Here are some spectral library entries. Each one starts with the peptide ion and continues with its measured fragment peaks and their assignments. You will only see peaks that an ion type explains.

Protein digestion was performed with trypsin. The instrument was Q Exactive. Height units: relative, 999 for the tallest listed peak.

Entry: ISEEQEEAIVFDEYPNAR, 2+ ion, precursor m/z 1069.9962
175.119 278 y1
183.113 172 b2-H2O
199.072 167 int SE-H2O
212.103 187 int PN
217.082 271 int SE
240.098 299 int EQ-H2O
241.081 483 int EE-H2O
258.109 446 int EQ
259.091 265 int EE
312.156 235 b3-H2O
346.124 270 int SEE
369.139 349 int EEQ-H2O
387.151 296 int EEQ
440.230 354 y4-NH3
457.252 923 y4
620.316 776 y5
749.358 842 y6
864.383 401 y7
1011.453 820 y8
1110.521 999 y9
1223.604 460 y10
1294.645 350 y11
1423.686 258 y12
ID confidence: 0.99